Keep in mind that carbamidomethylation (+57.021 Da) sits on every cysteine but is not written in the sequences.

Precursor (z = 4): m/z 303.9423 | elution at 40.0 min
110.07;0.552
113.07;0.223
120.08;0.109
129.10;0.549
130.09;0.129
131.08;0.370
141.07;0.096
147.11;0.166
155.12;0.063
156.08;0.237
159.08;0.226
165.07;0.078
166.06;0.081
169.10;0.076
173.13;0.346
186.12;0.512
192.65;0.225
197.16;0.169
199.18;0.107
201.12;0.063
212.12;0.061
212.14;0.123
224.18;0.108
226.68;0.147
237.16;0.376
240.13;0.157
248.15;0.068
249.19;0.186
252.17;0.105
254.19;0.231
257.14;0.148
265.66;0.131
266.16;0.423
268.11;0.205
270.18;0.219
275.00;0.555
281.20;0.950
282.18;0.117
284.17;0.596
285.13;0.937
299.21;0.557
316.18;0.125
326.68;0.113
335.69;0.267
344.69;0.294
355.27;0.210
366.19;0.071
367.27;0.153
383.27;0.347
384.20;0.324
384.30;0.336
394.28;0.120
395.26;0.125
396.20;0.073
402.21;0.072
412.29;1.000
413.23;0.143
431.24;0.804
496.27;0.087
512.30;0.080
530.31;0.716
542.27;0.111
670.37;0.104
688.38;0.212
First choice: GKLLIGTVFHK (confidence 50%); alternatively GKILIGTVFHK (confidence 50%)
The sequence fits with Ile and with Leu.
Observed mass: 1211.740 Da
Labelled peaks, taking the likeliest candidate: 110.07: imm. H, 120.08: imm. F, 129.10: y1-H2O, 130.09: y1-NH3, 131.08: int. GT-CO, 141.07: int. GT-H2O, 147.11: y1, 159.08: int. GT, 169.10: b2-NH3, 173.13: int. TV-CO, 186.12: b2, 201.12: int. TV, 254.19: b5-H2O²⁺, 257.14: int. FH-CO, 265.66: y4²⁺, 266.16: y2-H2O, 281.20: b3-H2O, 282.18: b3-NH3, 284.17: y2, 285.13: int. FH, 299.21: b3, 316.18: y5²⁺, 335.69: y6-H2O²⁺, 344.69: y6²⁺, 355.27: int. KLL, 384.20: int. VFH, 384.30: a4, 394.28: b4-H2O, 395.26: b4-NH3, 412.29: b4, 413.23: y3-H2O, 431.24: y3, 512.30: y4-H2O, 530.31: y4, 670.37: y6-H2O, 688.38: y6

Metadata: The sample is from Homo sapiens. Enzyme: trypsin. The data were collected using HCD fragmentation.